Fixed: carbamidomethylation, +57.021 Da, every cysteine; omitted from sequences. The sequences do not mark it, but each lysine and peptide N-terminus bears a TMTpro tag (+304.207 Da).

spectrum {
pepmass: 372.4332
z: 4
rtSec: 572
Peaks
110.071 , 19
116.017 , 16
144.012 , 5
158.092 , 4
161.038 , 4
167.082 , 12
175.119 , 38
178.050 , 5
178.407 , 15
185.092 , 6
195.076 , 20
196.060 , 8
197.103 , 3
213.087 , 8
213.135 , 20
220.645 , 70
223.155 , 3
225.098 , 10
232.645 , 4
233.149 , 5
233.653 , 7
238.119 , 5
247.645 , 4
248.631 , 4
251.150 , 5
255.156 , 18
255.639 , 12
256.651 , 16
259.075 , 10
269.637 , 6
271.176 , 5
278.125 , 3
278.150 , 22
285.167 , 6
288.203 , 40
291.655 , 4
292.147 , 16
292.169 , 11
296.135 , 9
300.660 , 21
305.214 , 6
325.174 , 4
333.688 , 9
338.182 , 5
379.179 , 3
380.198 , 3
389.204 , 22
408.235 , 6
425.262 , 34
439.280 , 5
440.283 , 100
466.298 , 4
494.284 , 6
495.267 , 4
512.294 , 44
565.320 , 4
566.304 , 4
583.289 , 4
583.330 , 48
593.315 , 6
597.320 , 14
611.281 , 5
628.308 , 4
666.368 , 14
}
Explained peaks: {"583.330": "y5", "512.294": "y4", "288.203": "y2", "175.119": "y1", "425.262": "y3", "213.135": "y3 2+", "110.071": "Imm-H", "256.651": "y4 2+", "666.368": "y6-CH4SO", "292.169": "y5 2+", "296.135": "ASH internal", "408.235": "y3-NH3", "305.214": "whole tag", "494.284": "y4-H2O", "271.176": "y2-NH3", "338.182": "SHL internal", "158.092": "y1-NH3", "566.304": "y5-NH3", "565.320": "y5-H2O", "495.267": "y4-NH3", "628.308": "b2", "247.645": "y4-H2O 2+", "278.125": "ASH-H2O internal"}
Interpretation: CYEM[+15.9949]ASHLR, secure
Modified residues: oxidation on M4
Explained intensity: 41%
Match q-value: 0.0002
From protein: Profilin-1 (PFN1, P07737)
Protein positions: 128-136
Taxon: Homo sapiens
Measured neutral mass: 1485.704 Da

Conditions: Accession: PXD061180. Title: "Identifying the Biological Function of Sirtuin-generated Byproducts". Sample: Homo sapiens. Sample conditions: strain: HCT116; material: cell lysate; extract: soluble fraction after 48-58 °C heat gradient; multiplexed treatments: water control, O-acetyl-ADP-ribose, ADP-ribose, nicotinamide, NAD, AMP (1 mM each). Cleavage enzyme: trypsin. Spectra were acquired by HCD fragmentation; the instrument was Orbitrap Fusion Lumos.